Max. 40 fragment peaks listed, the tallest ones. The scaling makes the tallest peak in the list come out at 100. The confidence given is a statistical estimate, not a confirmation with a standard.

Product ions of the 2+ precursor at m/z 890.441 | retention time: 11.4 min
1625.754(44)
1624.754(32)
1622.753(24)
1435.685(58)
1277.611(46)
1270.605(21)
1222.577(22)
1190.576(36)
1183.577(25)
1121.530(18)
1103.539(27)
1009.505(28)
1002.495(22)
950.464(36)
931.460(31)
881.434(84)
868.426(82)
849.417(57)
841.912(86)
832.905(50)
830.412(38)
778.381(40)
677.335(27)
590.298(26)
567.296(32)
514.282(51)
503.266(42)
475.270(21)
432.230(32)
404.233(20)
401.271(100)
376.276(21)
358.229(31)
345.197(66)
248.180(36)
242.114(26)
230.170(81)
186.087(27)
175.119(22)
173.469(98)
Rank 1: [TMT6plex]-DSASSTATGNTANTRP 0.99
Modified residues: a TMT 6/10/11-plex tag on the N-terminus | Elemental formula: C67[13C]4H119N22[15N]O30 | Share of listed intensity explained: 54% | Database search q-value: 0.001 | Protein match: GRIP domain-containing protein (CTHT_0013580, G0S1H1) | Organism: Chaetomium thermophilum | Observed mass: 1778.867 Da | Order not fixed by the main ion series: G9-N10, A12-R15
Fragment annotation:
1625.754(44) unknown
1624.754(32) unknown
1622.753(24) unknown
1435.685(58) y15
1277.611(46) y13
1270.605(21) unknown
1222.577(22) b11
1190.576(36) y12
1183.577(25) unknown
1121.530(18) b10
1103.539(27) y11
1009.505(28) unknown
1002.495(22) y10
950.464(36) b8
931.460(31) y9
881.434(84) p-H2O++
868.426(82) unknown
849.417(57) b7
841.912(86) unknown
832.905(50) b15++
830.412(38) y8
778.381(40) b6
677.335(27) b5
590.298(26) b4
567.296(32) unknown
514.282(51) unknown
503.266(42) b3
475.270(21) a3
432.230(32) b2
404.233(20) a2
401.271(100) unknown
376.276(21) unknown
358.229(31) unknown
345.197(66) b1
248.180(36) unknown
242.114(26) unknown
230.170(81) whole tag
186.087(27) AN internal
175.119(22) unknown
173.469(98) unknown

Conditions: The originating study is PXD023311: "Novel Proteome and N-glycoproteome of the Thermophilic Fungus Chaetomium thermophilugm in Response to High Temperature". The biological source of the sample is Thermochaetoides thermophila. The sample: strain: CGMCC 3.17990; material: mycelium; medium: CCM medium; time: 3 days growth; temperature: 30, 50 and 55 °C mixed in one TMT set; fraction: 3. Digestion was done with trypsin. Mass spectrometer: Q Exactive Plus. Fragmentation method: HCD.